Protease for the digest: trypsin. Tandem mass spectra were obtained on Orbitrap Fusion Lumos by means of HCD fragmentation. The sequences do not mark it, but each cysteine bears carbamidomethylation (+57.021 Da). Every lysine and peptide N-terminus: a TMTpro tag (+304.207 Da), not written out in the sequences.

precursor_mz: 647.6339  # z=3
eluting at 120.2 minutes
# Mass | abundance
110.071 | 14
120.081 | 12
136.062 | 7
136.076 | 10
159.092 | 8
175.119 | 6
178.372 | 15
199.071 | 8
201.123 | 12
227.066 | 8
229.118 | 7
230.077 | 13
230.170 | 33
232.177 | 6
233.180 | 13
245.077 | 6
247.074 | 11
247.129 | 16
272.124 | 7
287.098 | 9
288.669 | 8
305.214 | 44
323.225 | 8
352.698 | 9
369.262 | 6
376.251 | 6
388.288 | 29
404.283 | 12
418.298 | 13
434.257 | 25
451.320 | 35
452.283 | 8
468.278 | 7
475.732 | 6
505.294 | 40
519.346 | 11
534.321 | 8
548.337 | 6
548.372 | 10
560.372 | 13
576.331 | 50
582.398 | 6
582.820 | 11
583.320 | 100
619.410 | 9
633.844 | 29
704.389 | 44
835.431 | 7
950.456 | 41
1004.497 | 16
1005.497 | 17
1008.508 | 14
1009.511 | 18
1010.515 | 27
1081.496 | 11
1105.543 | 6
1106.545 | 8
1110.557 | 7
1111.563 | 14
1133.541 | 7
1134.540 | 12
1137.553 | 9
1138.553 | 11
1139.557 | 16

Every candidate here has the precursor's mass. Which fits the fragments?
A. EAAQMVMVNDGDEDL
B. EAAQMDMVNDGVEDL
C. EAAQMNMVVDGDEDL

The peptide is EAAQMDMVNDGVEDL (B). The b and y ion matches total 6 for A, 8 for B and 6 for C.

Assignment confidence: 99%
Annotation: 247.129 = y2; 434.257 = b1; 505.294 = b2; 576.331 = b3; 704.389 = b4; 835.431 = b5; 950.456 = b6; 1081.496 = b7; 229.118 = y2-H2O; 548.337 = a3; 272.124 = DGV internal; 287.098 = NDG internal; 305.214 = intact tag